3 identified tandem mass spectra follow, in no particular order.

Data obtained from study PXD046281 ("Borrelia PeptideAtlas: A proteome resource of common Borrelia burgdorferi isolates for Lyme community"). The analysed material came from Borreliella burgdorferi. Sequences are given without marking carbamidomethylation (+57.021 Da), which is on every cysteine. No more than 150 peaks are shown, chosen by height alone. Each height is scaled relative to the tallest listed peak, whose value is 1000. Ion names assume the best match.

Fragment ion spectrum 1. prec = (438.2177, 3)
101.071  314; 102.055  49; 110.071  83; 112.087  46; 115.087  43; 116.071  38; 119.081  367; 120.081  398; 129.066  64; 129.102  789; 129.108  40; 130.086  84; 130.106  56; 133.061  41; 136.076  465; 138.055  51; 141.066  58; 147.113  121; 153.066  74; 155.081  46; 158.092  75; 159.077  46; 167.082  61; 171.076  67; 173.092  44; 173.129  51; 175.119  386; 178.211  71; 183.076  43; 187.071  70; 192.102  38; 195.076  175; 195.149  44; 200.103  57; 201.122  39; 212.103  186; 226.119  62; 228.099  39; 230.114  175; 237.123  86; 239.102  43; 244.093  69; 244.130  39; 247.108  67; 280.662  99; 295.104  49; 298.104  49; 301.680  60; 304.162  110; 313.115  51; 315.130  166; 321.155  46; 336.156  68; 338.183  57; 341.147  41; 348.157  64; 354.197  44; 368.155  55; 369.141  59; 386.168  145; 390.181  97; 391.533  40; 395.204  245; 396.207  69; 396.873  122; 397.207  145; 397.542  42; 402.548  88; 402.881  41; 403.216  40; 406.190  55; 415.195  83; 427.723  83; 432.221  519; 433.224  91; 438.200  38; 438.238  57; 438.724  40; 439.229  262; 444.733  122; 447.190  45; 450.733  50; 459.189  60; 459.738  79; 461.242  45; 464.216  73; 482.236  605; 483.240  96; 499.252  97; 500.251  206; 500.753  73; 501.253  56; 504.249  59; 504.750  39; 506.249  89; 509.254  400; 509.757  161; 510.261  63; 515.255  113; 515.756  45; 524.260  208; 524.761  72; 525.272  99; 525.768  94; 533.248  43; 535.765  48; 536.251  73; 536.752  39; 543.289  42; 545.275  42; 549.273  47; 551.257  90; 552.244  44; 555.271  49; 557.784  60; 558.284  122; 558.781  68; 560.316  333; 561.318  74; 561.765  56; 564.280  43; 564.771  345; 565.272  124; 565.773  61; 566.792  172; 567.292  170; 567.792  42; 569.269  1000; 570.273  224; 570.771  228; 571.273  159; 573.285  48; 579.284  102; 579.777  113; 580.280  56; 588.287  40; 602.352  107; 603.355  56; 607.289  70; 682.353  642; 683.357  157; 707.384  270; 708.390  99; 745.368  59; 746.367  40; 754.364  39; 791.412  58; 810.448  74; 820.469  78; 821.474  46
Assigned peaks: Imm-Q = 101.07, Imm-E = 102.06, Imm-R-NH3 = 112.09, Imm-F = 120.08, y1-NH3 = 158.09, y1 = 175.12, y4 2+ = 280.66, y2 = 304.16, b3-CH4SO = 341.15, y5 2+ = 354.20, y3-NH3 = 415.20, y3 = 432.22, y3 isotope = 433.22, y4-NH3 = 543.29, y4 = 560.32, y4 isotope = 561.32, b9 2+ = 569.27, y5 = 707.38, y5 isotope = 708.39, y6 = 820.47, y6 isotope = 821.47
Sequence: [+42.0106]-M[+15.9949]NTSLFKQER picked at isotope +1 (99%)
Backbone bonds with an ion: 6 of 9; Observed mass: 1311.631 Da (M+1 peak); Order not shown by the fragments: M1-S4

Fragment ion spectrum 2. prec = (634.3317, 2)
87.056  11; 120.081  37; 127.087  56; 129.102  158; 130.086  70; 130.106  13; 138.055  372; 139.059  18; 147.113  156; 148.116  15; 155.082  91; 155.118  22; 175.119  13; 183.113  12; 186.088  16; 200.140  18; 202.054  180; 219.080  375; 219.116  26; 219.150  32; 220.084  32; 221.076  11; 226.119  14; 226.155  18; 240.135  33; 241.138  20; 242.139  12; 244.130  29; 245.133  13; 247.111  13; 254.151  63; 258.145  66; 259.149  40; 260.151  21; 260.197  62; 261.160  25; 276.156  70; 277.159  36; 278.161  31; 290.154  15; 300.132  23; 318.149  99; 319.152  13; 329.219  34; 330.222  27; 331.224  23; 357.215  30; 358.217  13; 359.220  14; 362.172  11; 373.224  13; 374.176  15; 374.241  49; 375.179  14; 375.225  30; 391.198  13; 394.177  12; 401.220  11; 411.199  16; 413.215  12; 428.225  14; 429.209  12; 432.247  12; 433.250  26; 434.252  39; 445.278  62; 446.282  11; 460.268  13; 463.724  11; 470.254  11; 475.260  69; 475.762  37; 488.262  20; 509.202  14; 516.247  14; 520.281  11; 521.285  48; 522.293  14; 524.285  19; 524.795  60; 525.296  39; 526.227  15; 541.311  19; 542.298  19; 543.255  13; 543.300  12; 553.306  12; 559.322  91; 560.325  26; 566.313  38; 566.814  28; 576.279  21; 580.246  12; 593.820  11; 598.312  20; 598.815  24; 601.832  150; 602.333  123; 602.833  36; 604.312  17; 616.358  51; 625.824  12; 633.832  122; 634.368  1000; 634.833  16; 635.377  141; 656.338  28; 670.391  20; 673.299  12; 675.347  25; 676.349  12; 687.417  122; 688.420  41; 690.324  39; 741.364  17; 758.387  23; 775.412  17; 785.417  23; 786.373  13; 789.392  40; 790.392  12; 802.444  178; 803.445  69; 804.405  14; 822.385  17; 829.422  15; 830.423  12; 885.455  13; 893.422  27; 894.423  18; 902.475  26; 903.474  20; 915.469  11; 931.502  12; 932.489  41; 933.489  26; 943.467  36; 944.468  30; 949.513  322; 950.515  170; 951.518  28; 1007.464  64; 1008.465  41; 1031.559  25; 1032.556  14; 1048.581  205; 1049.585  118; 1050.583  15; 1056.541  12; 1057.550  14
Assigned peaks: Imm-N = 87.06, Imm-F = 120.08, y1-H2O = 129.10, y1-NH3 = 130.09, y1-H2O isotope = 130.11, y1 = 147.11, y1 isotope = 148.12, b2-CH4SO = 155.08, int(NA) = 186.09, b2 = 219.08, int(M[+15.9949]V-CO) = 219.12, b2 isotope = 220.08, int(DK) = 244.13, int(M[+15.9949]V) = 247.11, b3-CH4SO = 254.15, y2 = 260.20, a3 = 290.15, int(NAN) = 300.13, b3 = 318.15, b3 isotope = 319.15, y3-NH3 = 357.22, y3-NH3 isotope = 358.22, int(VFD) = 362.17, y3 = 374.24, int(FDK) = 391.20, int(M[+15.9949]VF) = 394.18, b4-CH4SO = 401.22, int(NANI) = 413.22, int(KNAN) = 428.23, int(DKNA) = 429.21, y4 = 445.28, y4 isotope = 446.28, y8 2+ = 475.26, y8 2+ isotope = 475.76, int(M[+15.9949]VFD) = 509.20, b5-CH4SO = 516.25, y9 2+ = 524.80, y9 2+ isotope = 525.30, y5-NH3 = 542.30, y5-NH3 isotope = 543.30, y5 = 559.32, y5 isotope = 560.33, y10-CH4SO 2+ = 566.31, y10-CH4SO 2+ isotope = 566.81, b5 = 580.25, y10 2+ = 598.31, y10 2+ isotope = 598.82, precursor-CH4SO 2+ = 601.83, precursor-CH4SO 2+ isotope = 602.33, precursor-CH4SO 2+ 2nd isotope = 602.83, precursor 2+ = 633.83, y6-NH3 = 670.39, y6 = 687.42, y6 isotope = 688.42, b6-H2O = 690.32, b7-CH4SO = 758.39, y7-NH3 = 785.42, y7 = 802.44, y7 isotope = 803.45, b7 = 822.39, b8-CH4SO = 829.42, b8-CH4SO isotope = 830.42, b8 = 893.42, b8 isotope = 894.42, y8-H2O = 931.50, y8-NH3 = 932.49, y8-NH3 isotope = 933.49, b9-CH4SO = 943.47, b9-CH4SO isotope = 944.47, y8 = 949.51, y8 isotope = 950.52, y8 2nd isotope = 951.52, b9 = 1007.46, b9 isotope = 1008.47, y9-NH3 = 1031.56, y9-NH3 isotope = 1032.56, y9 = 1048.58, y9 isotope = 1049.59, y9 2nd isotope = 1050.58, b10-CH4SO = 1056.54, b10-CH4SO isotope = 1057.55
Sequence: AM[+15.9949]VFDKNANIK picked at isotope +1 (99%)
Backbone bonds with an ion: 10 of 10; Observed mass: 1266.649 Da (M+1 peak); Order not shown by the fragments: none

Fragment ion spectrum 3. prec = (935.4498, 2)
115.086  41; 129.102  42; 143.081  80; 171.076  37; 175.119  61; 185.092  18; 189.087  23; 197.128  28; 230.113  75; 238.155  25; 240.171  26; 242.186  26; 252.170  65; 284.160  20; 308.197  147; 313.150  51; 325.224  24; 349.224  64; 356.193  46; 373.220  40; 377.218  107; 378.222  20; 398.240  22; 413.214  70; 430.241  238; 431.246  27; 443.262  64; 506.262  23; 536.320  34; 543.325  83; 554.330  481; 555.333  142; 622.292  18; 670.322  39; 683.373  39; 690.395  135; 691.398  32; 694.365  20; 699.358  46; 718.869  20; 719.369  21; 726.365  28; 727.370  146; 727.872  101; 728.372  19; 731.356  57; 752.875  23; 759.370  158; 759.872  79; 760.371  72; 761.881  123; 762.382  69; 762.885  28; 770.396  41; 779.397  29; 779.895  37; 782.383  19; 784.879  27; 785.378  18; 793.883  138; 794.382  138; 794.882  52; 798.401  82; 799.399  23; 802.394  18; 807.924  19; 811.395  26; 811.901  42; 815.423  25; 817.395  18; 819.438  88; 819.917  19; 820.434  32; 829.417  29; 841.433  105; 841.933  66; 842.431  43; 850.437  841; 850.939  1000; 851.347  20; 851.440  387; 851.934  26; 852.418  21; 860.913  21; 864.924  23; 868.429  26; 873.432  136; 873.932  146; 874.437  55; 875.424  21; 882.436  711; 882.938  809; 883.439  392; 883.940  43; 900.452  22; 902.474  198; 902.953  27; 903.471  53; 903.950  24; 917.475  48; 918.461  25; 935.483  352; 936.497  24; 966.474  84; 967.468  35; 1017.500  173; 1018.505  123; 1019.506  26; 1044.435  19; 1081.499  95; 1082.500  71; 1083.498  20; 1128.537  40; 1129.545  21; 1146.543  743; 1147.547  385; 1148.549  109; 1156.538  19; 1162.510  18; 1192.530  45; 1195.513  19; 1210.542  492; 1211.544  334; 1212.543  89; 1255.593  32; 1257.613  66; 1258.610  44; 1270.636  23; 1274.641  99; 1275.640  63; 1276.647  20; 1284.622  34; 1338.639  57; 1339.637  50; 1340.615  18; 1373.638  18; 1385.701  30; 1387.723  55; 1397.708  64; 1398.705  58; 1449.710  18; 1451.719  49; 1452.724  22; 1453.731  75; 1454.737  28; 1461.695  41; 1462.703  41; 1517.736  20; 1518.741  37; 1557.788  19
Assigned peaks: y1 = 175.12, b2 = 185.09, y3-NH3 = 356.19, y3 = 373.22, y4-NH3 = 413.21, y4 = 430.24, y4 isotope = 431.25, y5 = 543.33, y6 = 690.40, y6 isotope = 691.40, y12-CH4SO 2+ = 694.37, y12 2+ = 726.37, y7 = 819.44, y7 isotope = 820.43, y8-CH4SO = 902.47, y8-CH4SO isotope = 903.47, y8 = 966.47, y8 isotope = 967.47, y9-CH4SO = 1017.50, y9-CH4SO isotope = 1018.51, y9-CH4SO 2nd isotope = 1019.51, y9 = 1081.50, y9 isotope = 1082.50, y9 2nd isotope = 1083.50, y10-CH4SO = 1146.54, y10-CH4SO isotope = 1147.55, y10-CH4SO 2nd isotope = 1148.55, y10-H2O = 1192.53, y10 = 1210.54, y10 isotope = 1211.54, y10 2nd isotope = 1212.54, y11-CH4SO = 1274.64, y11-CH4SO isotope = 1275.64, y11-CH4SO 2nd isotope = 1276.65, y11 = 1338.64, y11 isotope = 1339.64, y12-CH4SO = 1387.72, y12 = 1451.72, y12 isotope = 1452.72
Sequence: [+42.0106]-AASM[+15.9949]LKEDM[+15.9949]EFLGPTR (90%)
Backbone bonds with an ion: 12 of 15; Observed mass: 1868.885 Da; Order not shown by the fragments: A1-A2, S3-M4, P14-T15